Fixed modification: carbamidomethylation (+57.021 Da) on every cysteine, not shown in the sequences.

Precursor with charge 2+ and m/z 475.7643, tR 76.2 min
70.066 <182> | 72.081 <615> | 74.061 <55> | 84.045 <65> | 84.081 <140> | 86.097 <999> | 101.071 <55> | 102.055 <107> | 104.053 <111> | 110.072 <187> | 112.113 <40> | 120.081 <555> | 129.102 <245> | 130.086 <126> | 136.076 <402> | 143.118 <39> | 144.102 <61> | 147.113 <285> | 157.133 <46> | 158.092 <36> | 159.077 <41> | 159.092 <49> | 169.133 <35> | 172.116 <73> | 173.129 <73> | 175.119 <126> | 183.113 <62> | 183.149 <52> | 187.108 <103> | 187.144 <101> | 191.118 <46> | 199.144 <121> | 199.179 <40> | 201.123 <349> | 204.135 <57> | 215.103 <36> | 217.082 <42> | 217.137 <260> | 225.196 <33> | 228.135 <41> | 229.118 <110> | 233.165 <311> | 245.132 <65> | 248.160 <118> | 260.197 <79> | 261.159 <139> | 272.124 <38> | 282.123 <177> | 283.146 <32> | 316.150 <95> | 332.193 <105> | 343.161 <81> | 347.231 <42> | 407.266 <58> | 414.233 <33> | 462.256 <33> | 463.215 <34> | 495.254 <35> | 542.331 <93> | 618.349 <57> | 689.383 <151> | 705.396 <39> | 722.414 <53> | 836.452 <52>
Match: VETDVFIK
Confidence in the match: 0.60
Runners-up: MLYPIAGGK via the M+1 peak [0.10]; something else [0.30]
More than one sequence is compatible with the scan.
Ions assigned under the best match:
* 72.081 = imm(V)
* 74.061 = imm(T)
* 84.045 = imm(E-H2O)
* 84.081 = imm(K-NH3)
* 86.097 = imm(L/I)
* 102.055 = imm(E)
* 120.081 = imm(F)
* 129.102 = y1-H2O
* 130.086 = y1-NH3
* 147.113 = y1
* 187.108 = internal DV-CO
* 201.123 = a2
* 215.103 = internal DV
* 217.082 = internal TD
* 229.118 = b2
* 233.165 = internal FI-CO
* 260.197 = y2
* 261.159 = internal FI
* 316.150 = internal TDV
* 407.266 = y3
* 463.215 = internal TDVF
* 722.414 = y6

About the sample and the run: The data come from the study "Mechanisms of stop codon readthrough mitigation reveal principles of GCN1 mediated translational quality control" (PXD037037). Species listed for the study: Caenorhabditis elegans and Homo sapiens. Proteins were cut into peptides with trypsin. Measured on Q Exactive HF (HCD).